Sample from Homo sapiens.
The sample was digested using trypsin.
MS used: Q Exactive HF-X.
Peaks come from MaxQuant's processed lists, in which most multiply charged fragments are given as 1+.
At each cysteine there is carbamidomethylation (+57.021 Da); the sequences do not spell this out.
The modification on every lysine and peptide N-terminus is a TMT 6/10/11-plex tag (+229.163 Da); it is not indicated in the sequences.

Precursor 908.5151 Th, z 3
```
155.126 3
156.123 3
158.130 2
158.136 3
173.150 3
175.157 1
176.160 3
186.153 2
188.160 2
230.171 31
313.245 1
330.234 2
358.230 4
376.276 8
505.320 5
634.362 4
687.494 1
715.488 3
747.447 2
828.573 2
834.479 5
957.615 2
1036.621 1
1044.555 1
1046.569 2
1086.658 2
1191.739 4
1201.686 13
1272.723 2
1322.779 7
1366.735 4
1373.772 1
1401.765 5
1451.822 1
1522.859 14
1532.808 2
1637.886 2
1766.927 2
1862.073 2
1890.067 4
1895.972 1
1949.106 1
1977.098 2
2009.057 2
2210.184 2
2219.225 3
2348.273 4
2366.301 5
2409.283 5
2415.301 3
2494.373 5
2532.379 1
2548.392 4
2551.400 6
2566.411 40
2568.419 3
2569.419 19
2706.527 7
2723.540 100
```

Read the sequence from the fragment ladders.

Precursor m/z = 908.5151, charge = 3+, neutral mass = 2722.523 Da.

y fragments, read from the C-terminus, starting with one water and one proton (19.018):
y1 376.276: +357.258 = K(+229.16)
y2 505.320: +129.044 = E
y3 634.362: +129.042 = E
y4 747.447: +113.085 = L/I
y5 834.479: +87.032 = S
y6 1191.739: +357.260 = K(+229.16)
y7 1322.779: +131.040 = M
y8 1451.822: +129.043 = E
y9 1522.859: +71.037 = A
y10 1637.886: +115.027 = D
y11 1766.927: +129.041 = E
y12 1895.972: +129.045 = E
y13 2009.057: +113.085 = L/I
y14 2366.301: +357.244 = K(+229.16)
Final y -> MH+: 357.23 = Q with the terminal +229.16

b-ion ladder, read starting at the N-terminus, from a single proton (1.007):
b1 358.230: +357.223 = Q with the terminal +229.16
b2 715.488: +357.258 = K(+229.16)
b3 828.573: +113.085 = L/I
b4 957.615: +129.042 = E
b5 1086.658: +129.043 = E
b6 1201.686: +115.028 = D
b7 1272.723: +71.037 = A
b8 1401.765: +129.042 = E
b9 1532.808: +131.043 = M
b10 1890.067: +357.259 = K(+229.16)
b11 1977.098: +87.031 = S
b13 2219.225: +242.127 = maybe E + L/I; order not shown
b14 2348.273: +129.048 = E
(MH+ - H2O) less the final b ion: 357.25 = K(+229.16)

We match the spectrum to QKLEEDAEMKSLEEK, calculated mass 2722.523 Da. The masses do not tell L from I, so that choice is not read from the ladders.

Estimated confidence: 99%
Ion assignments:
* 2723.540 = precursor
* 230.171 = tag ion
* 1522.859 = y9
* 1201.686 = b6
* 376.276 = y1
* 1322.779 = y7
* 834.479 = y5
* 2366.301 = y14
* 505.320 = y2
* 1401.765 = b8
* 1890.067 = b10
* 358.230 = b1
* 634.362 = y3
* 1191.739 = y6
* 2348.273 = b14
* 2219.225 = b13
* 715.488 = b2
* 747.447 = y4
* 957.615 = b4
* 1977.098 = b11
* 1862.073 = a10
* 1086.658 = b5
* 828.573 = b3
* 330.234 = a1
* 1637.886 = y10
* 1532.808 = b9
* 1272.723 = b7
* 1766.927 = y11
* 2009.057 = y13
* 1451.822 = y8
* 1949.106 = a11
* 1895.972 = y12
* 1373.772 = a8
* 687.494 = a2